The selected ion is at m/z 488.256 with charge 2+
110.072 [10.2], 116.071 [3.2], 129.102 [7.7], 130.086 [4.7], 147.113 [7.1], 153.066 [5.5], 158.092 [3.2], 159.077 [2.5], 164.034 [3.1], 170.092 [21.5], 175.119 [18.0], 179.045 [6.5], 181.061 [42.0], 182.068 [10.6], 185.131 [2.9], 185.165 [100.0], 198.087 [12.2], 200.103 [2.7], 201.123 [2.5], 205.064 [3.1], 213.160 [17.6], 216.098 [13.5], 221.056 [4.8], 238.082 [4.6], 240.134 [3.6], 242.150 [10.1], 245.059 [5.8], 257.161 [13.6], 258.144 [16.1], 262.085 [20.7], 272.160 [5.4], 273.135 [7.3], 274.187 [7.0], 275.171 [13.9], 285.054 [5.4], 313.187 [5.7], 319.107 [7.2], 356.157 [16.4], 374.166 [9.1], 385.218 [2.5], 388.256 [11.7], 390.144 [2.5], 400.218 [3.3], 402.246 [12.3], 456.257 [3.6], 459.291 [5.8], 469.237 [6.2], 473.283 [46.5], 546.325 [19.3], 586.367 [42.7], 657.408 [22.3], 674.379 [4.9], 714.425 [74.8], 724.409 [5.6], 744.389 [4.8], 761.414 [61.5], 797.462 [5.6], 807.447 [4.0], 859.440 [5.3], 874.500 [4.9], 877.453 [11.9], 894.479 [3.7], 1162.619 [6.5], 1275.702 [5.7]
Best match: NM(ox)GALAQVR, 99%
Mods: oxidation on M2
Molecular formula: C39H70N14O13S
Share of listed intensity explained: 38%
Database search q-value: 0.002
Stretches of unproven order: N1-M2
Peak identities:
mz,ion
158.092,y1-NH3
175.119,y1
198.087,b2-CH4SO
242.150,int GAL
245.059,b2-NH3
257.161,y2-NH3
262.085,b2
274.187,y2
313.187,int LAQ
319.107,b3
385.218,y3-NH3
390.144,b4
402.246,y3
456.257,y4-NH3
473.283,y4
586.367,y5
657.408,y6
714.425,y7
797.462,y8-CH4SO

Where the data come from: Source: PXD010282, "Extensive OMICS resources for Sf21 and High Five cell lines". Species listed for the study: Spodoptera frugiperda and Trichoplusia ni. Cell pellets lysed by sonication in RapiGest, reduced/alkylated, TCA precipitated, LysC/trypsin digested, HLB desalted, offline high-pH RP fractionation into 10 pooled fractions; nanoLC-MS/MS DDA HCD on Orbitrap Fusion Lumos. Experimental condition: strain: Sf21; material: cells; extract: tryptic peptides, high pH reversed-phase prefractionated; method: MaxQuant Andromeda peak list, HCD FTMS. Protein digestion was performed with trypsin. The peak lists were processed by MaxQuant, which moves fragments of known charge to their 1+ m/z.